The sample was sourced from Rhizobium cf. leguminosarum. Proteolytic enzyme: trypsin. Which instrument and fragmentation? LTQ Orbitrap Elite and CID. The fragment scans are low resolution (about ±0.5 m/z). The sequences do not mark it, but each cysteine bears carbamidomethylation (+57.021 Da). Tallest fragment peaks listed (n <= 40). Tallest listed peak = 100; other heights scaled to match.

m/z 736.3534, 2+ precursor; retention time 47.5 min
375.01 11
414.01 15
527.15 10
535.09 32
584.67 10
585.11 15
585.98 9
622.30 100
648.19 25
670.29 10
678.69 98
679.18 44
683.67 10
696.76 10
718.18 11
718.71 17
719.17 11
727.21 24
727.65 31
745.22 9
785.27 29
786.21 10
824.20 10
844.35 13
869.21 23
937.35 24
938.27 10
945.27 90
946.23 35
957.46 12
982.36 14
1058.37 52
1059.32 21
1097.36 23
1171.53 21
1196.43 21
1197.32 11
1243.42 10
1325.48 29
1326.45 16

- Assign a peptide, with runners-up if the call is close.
  DLGQICHLCVEK (99%)

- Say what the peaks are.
  375.01 = y(3) +VEK | 535.09 = y(4) +C | 648.19 = y(5) +L | 785.27 = y(6) +H | 945.27 = y(7) +C | 1058.37 = y(8) +I | 1243.42 = y(10) +GQ | 622.30 = y(10)^2 | 678.69 = y(11)^2 +L | 414.01 = b(4) | 527.15 = b(5) +I | 824.20 = b(7) +CH | 937.35 = b(8) +L | 1097.36 = b(9) +C | 1196.43 = b(10) +V | 1325.48 = b(11) +E | 584.67 = y(9)-18^2 | 727.65 = p-18^2 | 786.21 = y(6) iso1 | 938.27 = b(8) iso1 | 946.23 = y(7) iso1 | 1059.32 = y(8) iso1 | 1197.32 = b(10) iso1 | 1326.45 = b(11) iso1

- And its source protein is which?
  Nucleoside-diphosphate-sugar epimerase (BA011_04730, A0A1B1C5U5, Rhizobium leguminosarum), residues 218 to 229; the same sequence is also encoded elsewhere (other genes: 4).